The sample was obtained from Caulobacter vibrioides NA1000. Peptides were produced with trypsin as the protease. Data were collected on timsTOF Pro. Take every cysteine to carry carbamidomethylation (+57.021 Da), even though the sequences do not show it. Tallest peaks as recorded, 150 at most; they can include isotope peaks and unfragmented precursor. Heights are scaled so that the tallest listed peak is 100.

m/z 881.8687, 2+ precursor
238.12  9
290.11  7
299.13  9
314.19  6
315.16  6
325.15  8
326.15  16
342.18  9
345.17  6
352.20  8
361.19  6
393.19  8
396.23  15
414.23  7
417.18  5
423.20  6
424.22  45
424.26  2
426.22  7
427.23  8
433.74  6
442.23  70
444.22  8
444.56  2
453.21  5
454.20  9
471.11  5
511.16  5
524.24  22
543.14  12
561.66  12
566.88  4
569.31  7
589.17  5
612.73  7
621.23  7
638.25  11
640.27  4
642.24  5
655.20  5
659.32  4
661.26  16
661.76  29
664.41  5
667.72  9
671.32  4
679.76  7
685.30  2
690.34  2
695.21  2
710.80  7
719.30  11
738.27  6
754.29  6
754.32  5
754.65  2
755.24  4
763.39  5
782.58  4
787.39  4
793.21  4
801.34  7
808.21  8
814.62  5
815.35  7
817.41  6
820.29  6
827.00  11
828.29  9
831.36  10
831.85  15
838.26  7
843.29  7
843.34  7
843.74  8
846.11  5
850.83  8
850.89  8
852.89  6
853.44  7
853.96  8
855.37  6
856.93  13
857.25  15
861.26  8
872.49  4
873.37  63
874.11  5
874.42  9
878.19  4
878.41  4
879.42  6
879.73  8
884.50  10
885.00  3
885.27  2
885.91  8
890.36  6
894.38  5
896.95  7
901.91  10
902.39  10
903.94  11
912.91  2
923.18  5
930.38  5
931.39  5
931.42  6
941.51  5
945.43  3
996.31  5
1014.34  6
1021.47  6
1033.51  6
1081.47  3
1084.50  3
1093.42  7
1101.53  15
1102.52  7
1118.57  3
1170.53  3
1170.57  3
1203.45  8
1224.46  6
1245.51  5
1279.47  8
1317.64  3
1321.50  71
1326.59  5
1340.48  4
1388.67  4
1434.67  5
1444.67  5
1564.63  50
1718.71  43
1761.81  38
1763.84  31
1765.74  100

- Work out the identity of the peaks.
  238.12 b3-H2O, 325.15 b4-H2O, 424.22 b5-H2O, 442.23 b5, 453.21 y3, 524.24 y4, 612.73 y10^2+, 661.26 y11^2+, 710.80 y12^2+, 754.32 y13^2+, 1093.42 y9, 1224.46 y10, 1321.50 y11, 1564.63 y14

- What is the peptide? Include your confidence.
  1. TPGSVPMSDHDDAYDR 99%